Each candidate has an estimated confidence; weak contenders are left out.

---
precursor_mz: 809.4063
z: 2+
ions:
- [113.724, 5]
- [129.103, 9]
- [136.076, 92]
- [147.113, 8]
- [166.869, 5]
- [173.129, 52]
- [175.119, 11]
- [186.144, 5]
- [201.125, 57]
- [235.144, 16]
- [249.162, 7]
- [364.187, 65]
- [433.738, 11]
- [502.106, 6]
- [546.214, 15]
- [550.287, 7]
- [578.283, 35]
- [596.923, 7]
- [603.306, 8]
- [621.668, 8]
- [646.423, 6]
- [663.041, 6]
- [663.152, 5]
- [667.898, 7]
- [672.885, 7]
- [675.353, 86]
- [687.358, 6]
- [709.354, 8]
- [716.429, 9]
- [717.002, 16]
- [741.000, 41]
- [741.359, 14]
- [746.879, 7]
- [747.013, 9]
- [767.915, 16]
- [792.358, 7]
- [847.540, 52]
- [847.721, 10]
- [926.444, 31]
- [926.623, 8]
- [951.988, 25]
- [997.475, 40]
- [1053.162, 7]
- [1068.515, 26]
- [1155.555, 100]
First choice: SIYVSAAGGHPC[Carbamidomethyl]TAVK
Confidence: 99%
Not ruled out: none
Modified residues: carbamidomethylation on C12
Error: -0.0 ppm
Cleavages seen: 8 of 15
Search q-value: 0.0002
Taxon: Trypanosoma brucei
Residues the ladder does not order: S1-I2, G8-H10, P11-V15
Fragment assignments: y(12)+ 1155.56 | Imm-Y 136.08 | y(6)+ 675.35 | b(3)+ 364.19 | b(2)+ 201.13 | a(2)+ 173.13 | y(10)+ 997.48 | y(12)++ 578.28 | y(9)+ 926.44 | y(11)+ 1068.52 | y(1)-H2O+ 129.10 | y(14)++ 709.35 | b(6)-H2O+ 603.31 | y(1)+ 147.11 | b(5)+ 550.29

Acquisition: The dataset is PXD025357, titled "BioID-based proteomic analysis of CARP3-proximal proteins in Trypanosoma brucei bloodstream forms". This one is from Trypanosoma brucei. Sample conditions: material: cells; time: bloodstream form. The peptides result from digestion with trypsin. The instrument in this experiment was Q Exactive. Peaks come from MaxQuant's processed lists, in which most multiply charged fragments are given as 1+.